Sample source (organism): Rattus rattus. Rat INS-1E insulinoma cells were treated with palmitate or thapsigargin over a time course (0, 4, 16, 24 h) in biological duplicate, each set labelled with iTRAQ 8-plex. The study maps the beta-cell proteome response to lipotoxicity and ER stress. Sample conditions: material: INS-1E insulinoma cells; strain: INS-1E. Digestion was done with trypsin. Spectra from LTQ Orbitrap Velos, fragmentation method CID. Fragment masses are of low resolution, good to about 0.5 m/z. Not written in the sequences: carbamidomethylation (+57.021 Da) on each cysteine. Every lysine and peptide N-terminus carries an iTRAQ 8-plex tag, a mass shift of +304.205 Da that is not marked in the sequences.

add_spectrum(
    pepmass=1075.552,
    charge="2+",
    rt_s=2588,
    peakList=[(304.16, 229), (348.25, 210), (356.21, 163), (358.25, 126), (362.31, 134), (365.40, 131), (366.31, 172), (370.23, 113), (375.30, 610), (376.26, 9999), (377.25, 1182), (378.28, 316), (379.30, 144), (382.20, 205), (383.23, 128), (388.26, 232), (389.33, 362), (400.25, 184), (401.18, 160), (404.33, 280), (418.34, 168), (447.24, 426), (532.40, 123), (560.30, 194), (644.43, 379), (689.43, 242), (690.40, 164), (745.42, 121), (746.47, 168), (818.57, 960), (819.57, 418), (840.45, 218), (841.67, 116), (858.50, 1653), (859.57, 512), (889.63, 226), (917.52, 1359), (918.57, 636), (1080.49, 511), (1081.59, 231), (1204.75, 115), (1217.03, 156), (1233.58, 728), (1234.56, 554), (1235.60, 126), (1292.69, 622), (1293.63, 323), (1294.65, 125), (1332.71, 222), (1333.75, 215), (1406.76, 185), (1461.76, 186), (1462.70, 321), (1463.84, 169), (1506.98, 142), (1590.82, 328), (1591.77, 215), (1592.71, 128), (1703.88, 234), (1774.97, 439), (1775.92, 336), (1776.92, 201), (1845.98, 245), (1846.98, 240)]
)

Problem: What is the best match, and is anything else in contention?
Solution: AALEEVYPDLTPEENR, very high

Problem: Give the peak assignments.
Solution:
376.26 b1
858.50 y7
917.52 b6
377.25 b1 13C
818.57 b5
1233.58 y10
918.57 b6 13C
1292.69 b9
1234.56 y10 13C
859.57 y7 13C
1080.49 b7
1774.97 y15
447.24 b2
819.57 b5 13C
644.43 y5
1775.92 y15 13C
1590.82 y13
1293.63 b9 13C
689.43 b4
1703.88 y14
1081.59 b7 13C
889.63 a6
1332.71 y11
840.45 y7-H2O
1333.75 y11 13C
1591.77 y13 13C
348.25 a1
745.42 y6

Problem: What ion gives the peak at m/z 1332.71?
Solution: You are looking at y11 at m/z 1332.71, which corresponds to the last 11 residues (VYPDLTPEENR), charge 1+.